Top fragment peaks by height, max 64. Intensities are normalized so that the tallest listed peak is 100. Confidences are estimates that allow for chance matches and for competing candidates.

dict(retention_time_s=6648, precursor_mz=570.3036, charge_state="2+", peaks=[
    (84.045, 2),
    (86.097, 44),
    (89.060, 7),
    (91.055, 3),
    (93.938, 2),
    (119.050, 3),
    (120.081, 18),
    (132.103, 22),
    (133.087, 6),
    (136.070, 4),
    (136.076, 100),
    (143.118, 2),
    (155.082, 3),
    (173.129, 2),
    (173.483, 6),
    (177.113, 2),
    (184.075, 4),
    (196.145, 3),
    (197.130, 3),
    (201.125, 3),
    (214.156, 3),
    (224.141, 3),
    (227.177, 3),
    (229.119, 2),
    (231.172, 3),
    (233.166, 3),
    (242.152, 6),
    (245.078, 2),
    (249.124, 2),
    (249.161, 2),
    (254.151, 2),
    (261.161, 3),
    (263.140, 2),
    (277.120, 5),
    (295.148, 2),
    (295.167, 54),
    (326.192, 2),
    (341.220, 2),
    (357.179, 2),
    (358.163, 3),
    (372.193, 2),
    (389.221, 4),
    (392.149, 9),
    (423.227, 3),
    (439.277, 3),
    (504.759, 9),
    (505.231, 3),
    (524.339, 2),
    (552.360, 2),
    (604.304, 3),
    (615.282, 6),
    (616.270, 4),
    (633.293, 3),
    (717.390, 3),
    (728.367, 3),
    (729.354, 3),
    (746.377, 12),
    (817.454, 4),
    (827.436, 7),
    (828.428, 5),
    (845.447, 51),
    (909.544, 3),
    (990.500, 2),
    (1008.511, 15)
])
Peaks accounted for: 132.103: y1, 295.167: y2, 242.152: b2, 389.221: b3, 633.293: b5, 746.377: b6, 845.447: b7, 1008.511: b8, 224.141: b2-H2O, 372.193: b3-NH3, 615.282: b5-H2O, 616.270: b5-NH3, 728.367: b6-H2O, 729.354: b6-NH3, 827.436: b7-H2O, 828.428: b7-NH3, 990.500: b8-H2O, 214.156: a2, 817.454: a7, 201.125: internal DL-CO, 229.119: internal DL, 233.166: internal LF-CO, 245.078: internal ED, 249.124: internal FE-CO, 261.161: internal LF, 263.140: internal VY, 277.120: internal FE, 358.163: internal EDL, 392.149: internal FED, 505.231: internal LFED, 84.045: E-H2O immonium, 86.097: L/I immonium, 120.081: F immonium, 136.076: Y immonium
Peptide call: QLFEDLVYL [0.99]
Chemical formula: C55H82N10O16
Monoisotopic mass: 1138.5910 Da
Source protein: Serine/threonine-protein kinase ATR (ATR, Q13535)
Location: 151-159
Organism: Homo sapiens
Order not fixed by the main ion series: Q1-L2, E4-D5

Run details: The sample was taken from Homo sapiens. Sample details: run type: fraction series; strain: SK-N-MC expressing HLA-A*02:01; material: cells; health: Ewing sarcoma; treatment: interferon gamma; dose: 100 IU/mL; time: 24 h; extract: HLA class I peptides (bb7.2 immunoprecipitation); fraction: 6. Protease digestion: not performed. Data were collected with HCD fragmentation on Orbitrap Fusion.